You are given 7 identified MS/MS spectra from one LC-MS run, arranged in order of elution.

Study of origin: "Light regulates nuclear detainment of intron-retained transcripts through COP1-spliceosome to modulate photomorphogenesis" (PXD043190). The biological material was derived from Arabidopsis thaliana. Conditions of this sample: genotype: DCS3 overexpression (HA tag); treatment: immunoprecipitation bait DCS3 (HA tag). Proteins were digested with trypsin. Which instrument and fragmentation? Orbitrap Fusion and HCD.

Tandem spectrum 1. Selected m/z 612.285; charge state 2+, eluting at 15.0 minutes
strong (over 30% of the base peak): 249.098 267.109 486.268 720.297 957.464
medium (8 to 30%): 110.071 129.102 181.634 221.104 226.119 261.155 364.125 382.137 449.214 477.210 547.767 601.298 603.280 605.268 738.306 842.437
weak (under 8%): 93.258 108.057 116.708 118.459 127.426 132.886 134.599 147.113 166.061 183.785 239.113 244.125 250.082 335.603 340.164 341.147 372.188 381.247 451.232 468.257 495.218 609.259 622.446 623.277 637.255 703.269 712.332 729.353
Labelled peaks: 147.11 is y1 +K | 261.16 is y2 +N | 486.27 is y4 +PQ | 601.30 is y5 +D | 729.35 is y6 +Q | 842.44 is y7 +L | 957.46 is y8 +D | 547.77 is y9++ +H | 267.11 is b2 +EH | 382.14 is b3 +D | 495.22 is b4 +L | 623.28 is b5 +Q | 738.31 is b6 +D | 129.10 is y1-H2O | 372.19 is y3-NH3 | 468.26 is y4-H2O | 712.33 is y6-NH3 | 249.10 is b2-H2O | 364.13 is b3-H2O | 477.21 is b4-H2O | 605.27 is b5-H2O | 720.30 is b6-H2O | 239.11 is a2 | 603.28 is parent-H2O++ | 226.12 is internal PQ | 340.16 is internal PQN | 341.15 is internal QDP | 110.07 is imm. H
What it could be:
* EHDLQDPQNK (very strong)
Explained intensity: 82%; Stretches of unproven order: P7-Q8

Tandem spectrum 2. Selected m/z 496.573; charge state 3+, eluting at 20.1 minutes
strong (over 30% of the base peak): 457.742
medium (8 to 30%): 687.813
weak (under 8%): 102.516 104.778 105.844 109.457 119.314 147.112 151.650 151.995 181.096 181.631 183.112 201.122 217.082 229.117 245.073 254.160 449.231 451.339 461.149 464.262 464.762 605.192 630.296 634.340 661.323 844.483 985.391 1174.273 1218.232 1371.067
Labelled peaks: 661.32 is y7 | 457.74 is y9++ +PR | 630.30 is y12++ +ETD | 687.81 is y13++ +D | 229.12 is b2 +ID | 449.23 is y9-NH3++ | 201.12 is a2 | 217.08 is internal TD | 245.07 is internal DE | 254.16 is internal PR | 461.15 is internal DETD
What it could be:
* IDETDPRPSSSAGR (strong)
Explained intensity: 73%; Stretches of unproven order: E3-D5, P6-R7, P8-R14

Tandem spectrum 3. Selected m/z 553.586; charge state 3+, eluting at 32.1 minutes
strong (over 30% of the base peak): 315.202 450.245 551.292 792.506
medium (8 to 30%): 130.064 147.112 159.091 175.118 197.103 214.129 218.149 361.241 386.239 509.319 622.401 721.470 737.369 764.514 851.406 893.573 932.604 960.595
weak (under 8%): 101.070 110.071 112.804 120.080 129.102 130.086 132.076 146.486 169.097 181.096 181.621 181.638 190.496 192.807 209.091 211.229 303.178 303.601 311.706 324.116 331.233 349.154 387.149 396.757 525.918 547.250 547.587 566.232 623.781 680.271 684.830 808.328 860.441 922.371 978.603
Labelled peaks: 175.12 is y1 +R | 303.18 is y2 +Q | 450.25 is y3 +F | 551.29 is y4 +T | 737.37 is y5 +W | 851.41 is y6 +N | 566.23 is b5 | 680.27 is b6 +N | 808.33 is b7 +Q | 922.37 is b8 +N | 101.07 is imm. Q | 110.07 is imm. H | 120.08 is imm. F | 159.09 is imm. W
What it could be:
* NQEHGNQNWTFQR (very strong)
Explained intensity: 26%; Stretches of unproven order: N1-G5
Likely also present: GRPVVIVAPAK, 2+, precursor 553.85. Ions: 147.11 is y1 | 214.13 is b2 | 218.15 is y2 | 315.20 is y3 | 386.24 is y4 | 509.32 is b5 | 622.40 is b6 | 721.47 is b7 | 792.51 is b8 | 893.57 is y9 | 960.60 is b10

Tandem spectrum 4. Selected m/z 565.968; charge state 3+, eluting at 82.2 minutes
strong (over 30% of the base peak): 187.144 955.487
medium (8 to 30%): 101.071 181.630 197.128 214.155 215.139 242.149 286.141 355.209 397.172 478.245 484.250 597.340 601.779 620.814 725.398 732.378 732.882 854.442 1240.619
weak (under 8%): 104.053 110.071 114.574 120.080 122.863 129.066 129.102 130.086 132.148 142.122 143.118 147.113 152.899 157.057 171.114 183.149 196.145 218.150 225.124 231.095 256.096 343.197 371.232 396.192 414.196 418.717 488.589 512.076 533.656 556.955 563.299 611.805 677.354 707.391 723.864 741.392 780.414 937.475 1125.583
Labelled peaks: 147.11 is y1 +K | 218.15 is y2 +A | 355.21 is y3 +H | 484.25 is y4 +E | 597.34 is y5 +I | 725.40 is y6 +Q | 854.44 is y7 +E | 955.49 is y8 +T | 478.25 is y8++ | 1125.58 is y10 +GI | 563.30 is y10++ | 1240.62 is y11 +D | 620.81 is y11++ | 677.35 is y12++ +I | 741.39 is y13++ +Q | 215.14 is b2 +TL | 343.20 is b3 +Q | 129.10 is y1-H2O | 130.09 is y1-NH3 | 707.39 is y6-H2O | 418.72 is y7-H2O++ | 937.48 is y8-H2O | 611.81 is y11-H2O++ | 732.38 is y13-H2O++ | 197.13 is b2-H2O | 187.14 is a2 | 143.12 is internal GI-CO | 171.11 is internal GI | 214.16 is internal LQ-CO | 242.15 is internal LQ | 286.14 is internal IDG | 414.20 is internal QIDG | 101.07 is imm. Q | 110.07 is imm. H | 732.88 is y13-H2O++ iso1
What it could be:
* TLQIDGITEQIEHAK (very strong)
Explained intensity: 78%; Stretches of unproven order: T1-L2, G6-I7

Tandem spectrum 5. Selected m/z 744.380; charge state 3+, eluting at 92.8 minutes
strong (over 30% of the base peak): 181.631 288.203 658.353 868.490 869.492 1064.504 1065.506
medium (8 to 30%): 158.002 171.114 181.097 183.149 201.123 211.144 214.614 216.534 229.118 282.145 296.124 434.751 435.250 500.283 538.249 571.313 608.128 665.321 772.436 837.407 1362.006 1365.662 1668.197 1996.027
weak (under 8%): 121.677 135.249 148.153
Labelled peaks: 288.20 is y2 +LR | 500.28 is y4 +PD | 658.35 is y6 +SA | 868.49 is y8 +PL | 434.75 is y8++ | 229.12 is b2 +DL | 1064.50 is b10 | 201.12 is a2 | 183.15 is internal PL-CO | 211.14 is internal PL | 869.49 is y8 iso1
What it could be:
* DLLAGHDLNDPTTPLSAPDLR (strong)
Explained intensity: 57%; Stretches of unproven order: D1-L2, L3-D10, P11-T13, P14-L15, S16-A17, P18-D19, L20-R21

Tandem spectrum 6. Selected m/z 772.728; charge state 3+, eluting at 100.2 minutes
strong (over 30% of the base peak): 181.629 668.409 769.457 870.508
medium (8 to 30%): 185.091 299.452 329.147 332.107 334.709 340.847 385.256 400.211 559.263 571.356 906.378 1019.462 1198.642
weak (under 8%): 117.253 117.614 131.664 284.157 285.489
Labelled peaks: 385.26 is y3 +PIR | 571.36 is y5 +SV | 668.41 is y6 +P | 334.71 is y6++ | 769.46 is y7 +T | 870.51 is y8 +T | 1198.64 is y11 +DNV | 1019.46 is b9 | 185.09 is internal PS | 329.15 is internal VDN | 332.11 is internal TDD
What it could be:
* QTMLTTDDLVDNVTTPSVPIR (strong)
Explained intensity: 72%; Stretches of unproven order: Q1-L9, D11-V13, S17-V18, P19-R21

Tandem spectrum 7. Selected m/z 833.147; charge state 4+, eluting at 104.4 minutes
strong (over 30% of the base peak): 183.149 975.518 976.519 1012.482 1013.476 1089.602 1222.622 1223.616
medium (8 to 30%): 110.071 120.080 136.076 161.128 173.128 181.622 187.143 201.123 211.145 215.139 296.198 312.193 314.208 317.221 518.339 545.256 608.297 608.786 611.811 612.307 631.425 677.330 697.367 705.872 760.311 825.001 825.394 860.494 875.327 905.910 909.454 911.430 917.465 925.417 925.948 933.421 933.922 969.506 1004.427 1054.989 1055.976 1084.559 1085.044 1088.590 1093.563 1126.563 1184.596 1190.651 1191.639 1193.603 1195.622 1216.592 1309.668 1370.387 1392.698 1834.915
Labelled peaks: 317.22 is y3 +GIK | 677.33 is y6 +NDM | 911.43 is y8 +SF | 1012.48 is y9 +T | 1222.62 is y11 +PI | 611.81 is y11++ | 760.31 is b8 | 875.33 is b9 +D | 608.30 is b12++ +KLV | 933.42 is b18++ | 120.08 is imm. F | 933.92 is b18++ iso1 | 1013.48 is y9 iso1 | 1223.62 is y11 iso1
What it could be:
* RGGGAMDDDKLVFETTDGIEPITSFNDMGIK (strong)
Explained intensity: 26%; Stretches of unproven order: R1-D8, K10-V12, F13-G18, I19-E20, P21-I22, S24-F25, N26-M28, G29-K31